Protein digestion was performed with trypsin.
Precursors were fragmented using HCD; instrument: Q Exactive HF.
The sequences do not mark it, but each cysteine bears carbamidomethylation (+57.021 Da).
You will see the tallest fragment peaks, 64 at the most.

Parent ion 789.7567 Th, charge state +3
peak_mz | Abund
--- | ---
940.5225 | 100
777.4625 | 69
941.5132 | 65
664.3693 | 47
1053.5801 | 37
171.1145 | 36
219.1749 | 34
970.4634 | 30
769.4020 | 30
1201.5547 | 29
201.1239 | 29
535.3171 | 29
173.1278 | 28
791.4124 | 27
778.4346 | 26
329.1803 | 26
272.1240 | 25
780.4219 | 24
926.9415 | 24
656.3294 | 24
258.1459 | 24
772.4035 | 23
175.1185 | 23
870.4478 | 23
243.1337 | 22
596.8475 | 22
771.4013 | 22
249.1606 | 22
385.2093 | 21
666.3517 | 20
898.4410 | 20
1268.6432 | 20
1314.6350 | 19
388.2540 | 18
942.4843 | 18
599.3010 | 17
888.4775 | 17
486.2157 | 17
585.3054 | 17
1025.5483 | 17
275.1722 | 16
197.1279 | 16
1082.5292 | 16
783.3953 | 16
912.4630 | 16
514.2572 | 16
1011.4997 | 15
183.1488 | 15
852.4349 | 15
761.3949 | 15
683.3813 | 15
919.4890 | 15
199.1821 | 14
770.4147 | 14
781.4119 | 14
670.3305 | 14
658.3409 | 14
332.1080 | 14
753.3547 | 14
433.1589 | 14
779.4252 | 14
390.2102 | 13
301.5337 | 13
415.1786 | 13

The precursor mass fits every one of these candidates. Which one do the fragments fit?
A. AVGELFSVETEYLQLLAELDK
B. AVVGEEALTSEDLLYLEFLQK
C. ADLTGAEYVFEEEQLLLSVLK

B, i.e. AVVGEEALTSEDLLYLEFLQK. Compare the matched b and y ions: 1 for A, 13 for B and 0 for C.

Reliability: 0.99
Fragment matches:
mz,ion
940.5225,y7
777.4625,y6
664.3693,y5
1053.5801,y8
171.1145,b2
769.4020,b8
1201.5547,b12
535.3171,y4
791.4124,y13-NH3²⁺
656.3294,b7
258.1459,y2-NH3
870.4478,b9
385.2093,internal-VVGE
1314.6350,b13
388.2540,y3
275.1722,y2
852.4349,b9-H2O
332.1080,internal-SED
415.1786,internal-VGEE